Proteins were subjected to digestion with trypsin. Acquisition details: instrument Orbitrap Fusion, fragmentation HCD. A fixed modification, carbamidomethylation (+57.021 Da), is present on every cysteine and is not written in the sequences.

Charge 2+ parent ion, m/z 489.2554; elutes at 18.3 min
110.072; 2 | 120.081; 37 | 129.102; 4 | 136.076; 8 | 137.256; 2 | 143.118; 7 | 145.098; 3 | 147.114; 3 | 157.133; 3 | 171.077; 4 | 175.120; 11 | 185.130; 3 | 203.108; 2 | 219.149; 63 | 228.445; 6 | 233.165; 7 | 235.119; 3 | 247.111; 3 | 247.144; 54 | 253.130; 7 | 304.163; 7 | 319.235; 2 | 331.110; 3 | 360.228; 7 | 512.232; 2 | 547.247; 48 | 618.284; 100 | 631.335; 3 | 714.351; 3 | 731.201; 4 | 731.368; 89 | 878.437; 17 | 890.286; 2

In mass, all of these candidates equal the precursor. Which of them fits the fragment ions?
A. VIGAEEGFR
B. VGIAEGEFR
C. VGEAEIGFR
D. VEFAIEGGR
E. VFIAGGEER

E.

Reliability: near certain, 99%
Fragment annotation: 175.120 = y1, 304.163 = y2, 547.247 = y5, 618.284 = y6, 731.368 = y7, 878.437 = y8, 247.144 = b2, 360.228 = b3, 219.149 = a2, 157.133 = IA-28 internal, 185.130 = IA internal, 120.081 = immonium F